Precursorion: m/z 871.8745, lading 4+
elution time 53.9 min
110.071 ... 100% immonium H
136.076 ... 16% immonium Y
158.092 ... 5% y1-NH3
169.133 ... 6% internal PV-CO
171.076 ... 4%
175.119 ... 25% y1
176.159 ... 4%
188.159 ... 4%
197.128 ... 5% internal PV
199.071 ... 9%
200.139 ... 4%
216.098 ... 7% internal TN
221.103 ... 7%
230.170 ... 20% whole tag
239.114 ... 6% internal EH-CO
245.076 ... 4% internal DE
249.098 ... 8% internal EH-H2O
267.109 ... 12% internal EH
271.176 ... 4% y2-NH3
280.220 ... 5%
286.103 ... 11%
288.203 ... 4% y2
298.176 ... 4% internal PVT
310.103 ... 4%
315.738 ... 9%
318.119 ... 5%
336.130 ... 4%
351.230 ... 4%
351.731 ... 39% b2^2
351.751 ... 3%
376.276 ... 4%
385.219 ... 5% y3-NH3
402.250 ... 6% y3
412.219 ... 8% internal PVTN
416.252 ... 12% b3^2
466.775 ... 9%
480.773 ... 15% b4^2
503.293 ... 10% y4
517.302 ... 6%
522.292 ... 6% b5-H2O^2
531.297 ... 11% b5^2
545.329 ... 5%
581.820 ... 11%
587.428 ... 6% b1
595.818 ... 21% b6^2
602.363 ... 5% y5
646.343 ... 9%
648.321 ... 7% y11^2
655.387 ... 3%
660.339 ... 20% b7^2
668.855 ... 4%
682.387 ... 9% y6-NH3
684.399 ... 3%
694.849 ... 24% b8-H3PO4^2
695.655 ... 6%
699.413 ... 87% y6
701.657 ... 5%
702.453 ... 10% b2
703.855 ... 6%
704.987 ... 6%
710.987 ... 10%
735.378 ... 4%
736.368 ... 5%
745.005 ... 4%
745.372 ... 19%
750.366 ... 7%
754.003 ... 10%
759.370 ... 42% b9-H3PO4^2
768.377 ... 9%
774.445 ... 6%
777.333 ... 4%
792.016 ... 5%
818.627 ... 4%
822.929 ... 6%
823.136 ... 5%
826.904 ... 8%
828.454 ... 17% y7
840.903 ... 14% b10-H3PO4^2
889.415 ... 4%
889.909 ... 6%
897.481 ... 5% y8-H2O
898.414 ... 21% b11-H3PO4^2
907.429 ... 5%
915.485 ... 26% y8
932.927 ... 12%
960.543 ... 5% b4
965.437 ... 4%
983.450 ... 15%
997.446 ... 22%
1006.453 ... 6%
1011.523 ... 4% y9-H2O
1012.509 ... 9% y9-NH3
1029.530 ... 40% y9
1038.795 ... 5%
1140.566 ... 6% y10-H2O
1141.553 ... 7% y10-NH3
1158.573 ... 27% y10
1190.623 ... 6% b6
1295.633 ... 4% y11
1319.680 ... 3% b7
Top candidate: [+229.1629]-K[+229.1629]DEETEES[+79.9663]EYDS[+79.9663]EHENSEPVTNIR
Estimated probability: 85%
Could also be: [+229.1629]-K[+229.1629]DEETEESEY[+79.9663]DS[+79.9663]EHENSEPVTNIR [10%]
These differ only in where the modification sits.
Mods: a TMT 6/10/11-plex tag on the N-terminus, a TMT 6/10/11-plex tag on K1, phosphorylation on S8 and phosphorylation on S12; Theoretical neutral mass: 3483.4646 Da; Matched intensity: 69%; From protein: Pericentriolar material 1 protein (PCM1, Q15154); Organism: Homo sapiens; Neutral mass: 3483.469 Da

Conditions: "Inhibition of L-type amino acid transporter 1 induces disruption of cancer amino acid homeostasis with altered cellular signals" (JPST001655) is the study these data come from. The sample originates from Homo sapiens. Sample conditions: material: biliary tract cancer cells; strain: KKU-100; time: 30 min; extract: Fe(III)-IMAC phosphopeptide enrichment. The protease used was trypsin. Recorded on Q Exactive.